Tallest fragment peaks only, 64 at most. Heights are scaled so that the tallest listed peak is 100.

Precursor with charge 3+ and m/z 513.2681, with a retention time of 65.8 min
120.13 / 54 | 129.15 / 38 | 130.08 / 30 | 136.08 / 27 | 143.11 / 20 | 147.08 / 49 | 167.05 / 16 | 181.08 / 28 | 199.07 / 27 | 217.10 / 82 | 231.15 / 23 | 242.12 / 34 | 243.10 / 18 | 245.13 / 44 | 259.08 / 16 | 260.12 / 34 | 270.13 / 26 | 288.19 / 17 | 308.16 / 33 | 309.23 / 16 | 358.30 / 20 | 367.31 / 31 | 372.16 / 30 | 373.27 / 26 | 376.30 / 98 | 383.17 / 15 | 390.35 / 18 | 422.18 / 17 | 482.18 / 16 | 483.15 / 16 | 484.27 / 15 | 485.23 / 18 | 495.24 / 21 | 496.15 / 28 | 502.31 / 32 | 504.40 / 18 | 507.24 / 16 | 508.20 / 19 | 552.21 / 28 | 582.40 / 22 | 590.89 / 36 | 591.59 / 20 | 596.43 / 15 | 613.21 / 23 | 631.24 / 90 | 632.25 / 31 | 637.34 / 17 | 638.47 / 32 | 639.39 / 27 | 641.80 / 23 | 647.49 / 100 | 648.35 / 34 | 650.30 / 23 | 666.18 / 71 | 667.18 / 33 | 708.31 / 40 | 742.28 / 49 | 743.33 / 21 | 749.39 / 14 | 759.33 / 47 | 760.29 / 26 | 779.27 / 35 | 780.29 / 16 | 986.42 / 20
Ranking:
1) DELH(cam)NIQEELIK: highly likely, 90%
Modifications: carbamidomethylation on H4
Elemental formula: C66H108N18O24
Precursor error: +2.7 ppm
Bonds covered: 9 of 11
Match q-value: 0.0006
Protein: Uncharacterized protein (A0A913XY70)
Fragment matches:
147.08	y1+
217.10	a2+
242.12	y2-H2O+
245.13	b2+
260.12	y2+
390.35	b6++
502.31	y4+
507.24	p-H2O+++
552.21	b4+
590.89	y9++
631.24	y5+
632.25	y5+ iso1
647.49	y10++
666.18	b5+
667.18	b5+ iso1
759.33	y6+
760.29	y6+ iso1
779.27	b6+
780.29	b6+ iso1
986.42	y8+

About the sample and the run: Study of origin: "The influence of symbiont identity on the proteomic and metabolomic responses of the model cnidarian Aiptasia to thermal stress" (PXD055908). The sample is from Exaiptasia diaphana. The sample: material: host tissue fraction (symbionts removed). Protein digestion was performed with trypsin. Acquisition: HCD on Orbitrap Fusion Lumos. The fragment scans are low resolution (about ±0.5 m/z).